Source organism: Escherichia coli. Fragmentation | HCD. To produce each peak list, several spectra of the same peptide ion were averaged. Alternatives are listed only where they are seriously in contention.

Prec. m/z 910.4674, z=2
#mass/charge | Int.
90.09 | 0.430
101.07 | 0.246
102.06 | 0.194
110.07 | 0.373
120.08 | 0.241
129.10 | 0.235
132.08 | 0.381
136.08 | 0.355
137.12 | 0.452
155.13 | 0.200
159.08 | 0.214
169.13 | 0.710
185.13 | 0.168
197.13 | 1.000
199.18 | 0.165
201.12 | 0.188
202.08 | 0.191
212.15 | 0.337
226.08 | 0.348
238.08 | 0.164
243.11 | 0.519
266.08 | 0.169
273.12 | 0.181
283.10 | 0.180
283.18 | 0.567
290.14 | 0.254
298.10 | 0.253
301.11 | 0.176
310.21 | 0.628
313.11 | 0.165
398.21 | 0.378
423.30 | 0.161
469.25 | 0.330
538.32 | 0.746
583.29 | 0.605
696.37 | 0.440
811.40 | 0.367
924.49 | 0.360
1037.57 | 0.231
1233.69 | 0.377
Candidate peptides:
- ASNQGEPVILDINADAGK[+8.0142] [almost certain]
Modifications: a heavy SILAC label on K18; Monoisotopic mass: 1818.9203 Da; Intensity explained: 53%; Bonds covered: 13 of 17; Protein: Septum site-determining protein MinD (minD, P0AEZ3)
Annotation: 155.13 [y1 +K[+8.0142]], 212.15 [y2 +G], 283.18 [y3 +A], 398.21 [y4 +D], 469.25 [y5 +A], 583.29 [y6 +N], 696.37 [y7 +I], 811.40 [y8 +D], 924.49 [y9 +L], 1037.57 [y10 +I], 1233.69 [y12 +PV], 159.08 [b2 +AS], 273.12 [b3 +N], 137.12 [y1-H2O], 301.11 [internal NAD], 310.21 [internal PVI], 423.30 [internal PVIL], 538.32 [internal PVILD], 101.07 [imm Q], 102.06 [imm E]